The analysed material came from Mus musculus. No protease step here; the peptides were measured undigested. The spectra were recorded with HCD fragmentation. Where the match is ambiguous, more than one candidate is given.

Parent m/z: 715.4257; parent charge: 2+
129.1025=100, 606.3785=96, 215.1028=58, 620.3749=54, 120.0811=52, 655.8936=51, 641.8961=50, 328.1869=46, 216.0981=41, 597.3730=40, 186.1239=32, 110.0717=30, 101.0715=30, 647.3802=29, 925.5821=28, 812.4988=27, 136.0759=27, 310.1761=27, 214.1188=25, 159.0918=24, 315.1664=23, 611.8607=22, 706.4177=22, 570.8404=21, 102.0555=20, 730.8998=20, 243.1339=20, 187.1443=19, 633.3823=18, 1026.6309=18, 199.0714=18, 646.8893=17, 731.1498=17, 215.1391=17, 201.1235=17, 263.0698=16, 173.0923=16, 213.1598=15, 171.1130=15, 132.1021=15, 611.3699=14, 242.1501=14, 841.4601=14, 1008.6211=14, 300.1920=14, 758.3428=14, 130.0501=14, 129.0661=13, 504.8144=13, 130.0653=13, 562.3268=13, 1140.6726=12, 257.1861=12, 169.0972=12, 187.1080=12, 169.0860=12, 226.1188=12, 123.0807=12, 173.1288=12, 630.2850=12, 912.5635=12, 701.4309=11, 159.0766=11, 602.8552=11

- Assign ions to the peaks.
  * 215.1028 = b2
* 620.3749 = b11²⁺
* 655.8936 = b12²⁺
* 328.1869 = b3
* 597.3730 = b5
* 647.3802 = b12-NH3²⁺
* 925.5821 = b8
* 812.4988 = b7
* 310.1761 = b3-H2O
* 315.1664 = TNV internal
* 611.8607 = b11-NH3²⁺
* 706.4177 = prec-H2O²⁺
* 570.8404 = b10²⁺
* 102.0555 = y1-H2O
* 1026.6309 = b9
* 646.8893 = b12-H2O²⁺
* 173.0923 = y2-H2O
* 611.3699 = b11-H2O²⁺
* 1008.6211 = b9-H2O
* 300.1920 = a3
* 504.8144 = b9-H2O²⁺
* 562.3268 = b10-NH3²⁺
* 1140.6726 = b10
* 187.1080 = a2

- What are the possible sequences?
  (ac)-ATLLRSKLTNVAT (firm, 99%)

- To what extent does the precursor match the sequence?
  Against the calculated m/z of 715.4223, the error is +4.8 ppm.